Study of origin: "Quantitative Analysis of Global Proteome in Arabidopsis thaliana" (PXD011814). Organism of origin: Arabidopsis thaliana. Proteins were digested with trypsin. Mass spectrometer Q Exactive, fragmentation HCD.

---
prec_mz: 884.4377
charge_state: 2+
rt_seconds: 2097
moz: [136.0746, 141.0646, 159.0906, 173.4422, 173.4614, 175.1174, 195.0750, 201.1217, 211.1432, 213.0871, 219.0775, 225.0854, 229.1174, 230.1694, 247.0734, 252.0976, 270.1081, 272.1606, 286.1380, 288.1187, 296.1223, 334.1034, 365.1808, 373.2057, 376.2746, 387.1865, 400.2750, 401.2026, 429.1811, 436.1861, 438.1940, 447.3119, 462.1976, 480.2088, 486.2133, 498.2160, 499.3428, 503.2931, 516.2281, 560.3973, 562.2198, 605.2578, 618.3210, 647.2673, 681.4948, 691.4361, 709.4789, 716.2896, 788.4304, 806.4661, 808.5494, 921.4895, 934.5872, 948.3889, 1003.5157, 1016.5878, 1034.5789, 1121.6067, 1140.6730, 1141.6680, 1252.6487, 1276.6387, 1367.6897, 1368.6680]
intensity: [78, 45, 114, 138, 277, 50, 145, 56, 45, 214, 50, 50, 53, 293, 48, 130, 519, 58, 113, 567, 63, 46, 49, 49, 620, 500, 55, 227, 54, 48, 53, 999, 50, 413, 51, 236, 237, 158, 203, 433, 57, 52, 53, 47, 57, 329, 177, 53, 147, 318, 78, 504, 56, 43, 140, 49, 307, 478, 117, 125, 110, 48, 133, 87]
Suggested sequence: (ac)-STGLDMSLDDMIAK(tmt) 99%
PTMs: acetylation on the N-terminus and a TMT 6/10/11-plex tag on K14 | Formula: C71[13C]4H127N16[15N]O27S2 | Monoisotopic mass: 1766.8633 Da | Error: -1.4 ppm | Explained intensity: 68% | Cleavages seen: 11 of 13 | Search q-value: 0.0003 | Neutral mass: 1766.861 Da | Order not shown by the fragments: S1-G3
Peak assignments: 201.1217 is internal SL | 213.0871 is b2-H2O | 219.0775 is internal MS | 229.1174 is internal LD | 230.1694 is intact tag | 247.0734 is internal DM | 270.1081 is b3-H2O | 272.1606 is internal TGL | 286.1380 is internal GLD | 288.1187 is b3 | 334.1034 is internal DMS | 373.2057 is a4 | 376.2746 is y1 | 387.1865 is internal TGLD | 401.2026 is b4 | 447.3119 is y2 | 498.2160 is b5-H2O | 516.2281 is b5 | 560.3973 is y3 | 618.3210 is y9-NH3^2+ | 647.2673 is b6 | 691.4361 is y4 | 716.2896 is b7-H2O | 806.4661 is y5 | 921.4895 is y6 | 1034.5789 is y7 | 1121.6067 is y8 | 1252.6487 is y9 | 1367.6897 is y10